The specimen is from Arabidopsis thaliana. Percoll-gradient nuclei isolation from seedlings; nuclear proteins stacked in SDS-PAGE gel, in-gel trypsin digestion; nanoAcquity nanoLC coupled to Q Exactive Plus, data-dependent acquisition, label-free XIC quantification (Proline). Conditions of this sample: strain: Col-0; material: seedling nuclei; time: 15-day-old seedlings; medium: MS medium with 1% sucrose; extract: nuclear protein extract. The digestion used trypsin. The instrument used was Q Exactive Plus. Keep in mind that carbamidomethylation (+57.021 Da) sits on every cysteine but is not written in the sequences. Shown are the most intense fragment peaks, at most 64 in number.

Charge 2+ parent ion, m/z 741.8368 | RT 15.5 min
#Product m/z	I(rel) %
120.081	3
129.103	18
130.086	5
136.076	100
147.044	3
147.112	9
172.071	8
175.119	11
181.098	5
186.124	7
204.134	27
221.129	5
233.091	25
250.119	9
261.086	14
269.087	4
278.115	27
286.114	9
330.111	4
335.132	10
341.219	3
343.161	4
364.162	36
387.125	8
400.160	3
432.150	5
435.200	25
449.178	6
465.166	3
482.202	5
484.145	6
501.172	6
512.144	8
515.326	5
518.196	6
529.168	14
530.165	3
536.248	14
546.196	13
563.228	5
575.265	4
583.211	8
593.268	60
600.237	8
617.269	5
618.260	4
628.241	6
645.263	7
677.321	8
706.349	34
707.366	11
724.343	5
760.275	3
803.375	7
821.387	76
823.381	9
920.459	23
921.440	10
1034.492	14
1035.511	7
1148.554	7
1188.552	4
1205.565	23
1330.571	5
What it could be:
#1 YNGNNVDLGTACGK	very strong
PTMs: only the fixed ones | Theoretical neutral mass: 1481.6569 Da | Cleavages seen: 12 of 13 | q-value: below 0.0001
Matched peaks: 147.112 -> y1, 204.134 -> y2, 364.162 -> y3, 435.200 -> y4, 536.248 -> y5, 593.268 -> y6, 706.349 -> y7, 821.387 -> y8, 920.459 -> y9, 1034.492 -> y10, 1148.554 -> y11, 1205.565 -> y12, 278.115 -> b2, 335.132 -> b3, 449.178 -> b4, 563.228 -> b5, 129.103 -> y1-18, 130.086 -> y1-17, 186.124 -> y2-18, 575.265 -> y6-18, 803.375 -> y8-18, 1188.552 -> y12-17, 261.086 -> b2-17, 432.150 -> b4-17, 546.196 -> b5-17, 645.263 -> b6-17, 760.275 -> b7-17, 250.119 -> a2, 172.071 -> internal NG, 286.114 -> internal NGN, 400.160 -> internal NGNN, 136.076 -> Y immonium